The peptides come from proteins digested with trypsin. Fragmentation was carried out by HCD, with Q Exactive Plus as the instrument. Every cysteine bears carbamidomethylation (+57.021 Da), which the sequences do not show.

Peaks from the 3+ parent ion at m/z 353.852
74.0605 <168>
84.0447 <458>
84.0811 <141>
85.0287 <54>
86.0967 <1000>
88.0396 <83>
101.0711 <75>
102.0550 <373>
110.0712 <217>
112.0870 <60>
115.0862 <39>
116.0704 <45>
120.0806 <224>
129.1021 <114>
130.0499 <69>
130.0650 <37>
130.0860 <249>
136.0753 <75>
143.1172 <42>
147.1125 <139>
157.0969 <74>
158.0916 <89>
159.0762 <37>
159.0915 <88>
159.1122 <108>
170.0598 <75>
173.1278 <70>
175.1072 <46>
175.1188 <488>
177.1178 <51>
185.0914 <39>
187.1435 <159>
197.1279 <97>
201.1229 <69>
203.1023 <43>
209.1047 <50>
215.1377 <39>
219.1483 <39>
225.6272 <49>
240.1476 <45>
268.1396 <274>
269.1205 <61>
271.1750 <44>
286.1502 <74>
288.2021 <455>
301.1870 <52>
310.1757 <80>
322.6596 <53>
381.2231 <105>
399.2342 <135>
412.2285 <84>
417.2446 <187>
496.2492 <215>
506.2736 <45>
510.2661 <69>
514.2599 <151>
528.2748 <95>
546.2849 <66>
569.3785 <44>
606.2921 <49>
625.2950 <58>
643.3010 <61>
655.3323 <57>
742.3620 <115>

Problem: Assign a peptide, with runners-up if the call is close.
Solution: ERLDEELR
Conf.: 0.99

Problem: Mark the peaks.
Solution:
175.1188,y1
288.2021,y2
417.2446,y3
546.2849,y4
286.1502,b2
399.2342,b3
514.2599,b4
643.3010,b5
158.0916,y1-17
271.1750,y2-17
528.2748,y4-18
268.1396,b2-18
269.1205,b2-17
381.2231,b3-18
496.2492,b4-18
625.2950,b5-18
102.0550,a1
84.0447,immonium E-18
86.0967,immonium L/I
88.0396,immonium D
112.0870,immonium R-17

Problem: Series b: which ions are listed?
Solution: b2, b3, b4 and b5.

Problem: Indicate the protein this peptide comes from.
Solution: Mitochondrial import inner membrane translocase subunit TIM16 (Pam16, Q9CQV1), residues 103 to 110; number of other genes with the same peptide: 1.